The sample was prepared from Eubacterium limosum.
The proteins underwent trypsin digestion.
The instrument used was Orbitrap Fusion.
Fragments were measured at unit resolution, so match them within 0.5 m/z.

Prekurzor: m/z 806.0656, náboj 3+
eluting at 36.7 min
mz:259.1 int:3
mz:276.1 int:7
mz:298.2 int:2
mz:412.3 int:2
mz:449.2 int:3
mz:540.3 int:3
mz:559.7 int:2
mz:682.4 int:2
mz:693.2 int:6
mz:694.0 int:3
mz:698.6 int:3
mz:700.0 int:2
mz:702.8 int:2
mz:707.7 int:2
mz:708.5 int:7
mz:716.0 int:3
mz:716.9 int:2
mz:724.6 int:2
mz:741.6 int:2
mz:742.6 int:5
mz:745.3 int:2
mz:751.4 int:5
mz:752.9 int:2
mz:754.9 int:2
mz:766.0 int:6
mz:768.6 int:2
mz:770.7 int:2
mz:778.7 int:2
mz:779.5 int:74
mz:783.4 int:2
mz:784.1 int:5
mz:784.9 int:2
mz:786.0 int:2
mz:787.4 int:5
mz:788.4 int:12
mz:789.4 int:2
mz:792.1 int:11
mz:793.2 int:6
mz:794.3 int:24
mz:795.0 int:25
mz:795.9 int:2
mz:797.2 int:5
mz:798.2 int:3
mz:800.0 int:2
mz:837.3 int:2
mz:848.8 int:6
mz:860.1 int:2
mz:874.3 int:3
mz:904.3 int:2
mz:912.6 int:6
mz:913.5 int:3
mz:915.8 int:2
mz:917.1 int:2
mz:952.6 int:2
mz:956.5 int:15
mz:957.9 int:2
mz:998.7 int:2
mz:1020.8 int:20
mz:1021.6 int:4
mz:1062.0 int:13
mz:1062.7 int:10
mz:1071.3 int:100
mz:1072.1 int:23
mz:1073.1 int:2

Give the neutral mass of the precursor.
Take the m/z, subtract 1.00728, multiply what remains by 3, and you get 2415.175 Da.

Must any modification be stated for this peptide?
Modifications to report: none.

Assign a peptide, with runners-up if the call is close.
FQTESQLVVADMDVEAILHDR - 99%

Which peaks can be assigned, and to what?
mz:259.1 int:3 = b2-NH3
mz:276.1 int:7 = b2
mz:298.2 int:2 = ?
mz:412.3 int:2 = ?
mz:449.2 int:3 = ?
mz:540.3 int:3 = y4
mz:559.7 int:2 = ?
mz:682.4 int:2 = ?
mz:693.2 int:6 = ?
mz:694.0 int:3 = ?
mz:698.6 int:3 = ?
mz:700.0 int:2 = ?
mz:702.8 int:2 = ?
mz:707.7 int:2 = ?
mz:708.5 int:7 = ?
mz:716.0 int:3 = ?
mz:716.9 int:2 = ?
mz:724.6 int:2 = ?
mz:741.6 int:2 = ?
mz:742.6 int:5 = y13++
mz:745.3 int:2 = ?
mz:751.4 int:5 = ?
mz:752.9 int:2 = ?
mz:754.9 int:2 = ?
mz:766.0 int:6 = ?
mz:768.6 int:2 = ?
mz:770.7 int:2 = ?
mz:778.7 int:2 = ?
mz:779.5 int:74 = ?
mz:783.4 int:2 = ?
mz:784.1 int:5 = ?
mz:784.9 int:2 = ?
mz:786.0 int:2 = ?
mz:787.4 int:5 = ?
mz:788.4 int:12 = ?
mz:789.4 int:2 = ?
mz:792.1 int:11 = y14++
mz:793.2 int:6 = ?
mz:794.3 int:24 = ?
mz:795.0 int:25 = ?
mz:795.9 int:2 = ?
mz:797.2 int:5 = ?
mz:798.2 int:3 = ?
mz:800.0 int:2 = ?
mz:837.3 int:2 = ?
mz:848.8 int:6 = ?
mz:860.1 int:2 = ?
mz:874.3 int:3 = ?
mz:904.3 int:2 = ?
mz:912.6 int:6 = y16++
mz:913.5 int:3 = ?
mz:915.8 int:2 = ?
mz:917.1 int:2 = ?
mz:952.6 int:2 = y8
mz:956.5 int:15 = y17++
mz:957.9 int:2 = ?
mz:998.7 int:2 = ?
mz:1020.8 int:20 = y18++
mz:1021.6 int:4 = ?
mz:1062.0 int:13 = y19-H2O++
mz:1062.7 int:10 = ?
mz:1071.3 int:100 = y19++
mz:1072.1 int:23 = ?
mz:1073.1 int:2 = ?

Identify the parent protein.
Glutamine-dependent NAD(+) synthetase (nadE, A0AAC9QSX5), residues 259 to 279.

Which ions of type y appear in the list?
y4, y8, y13, y14, y16, y17, y18 and y19.

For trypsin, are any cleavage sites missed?
No missed cleavages.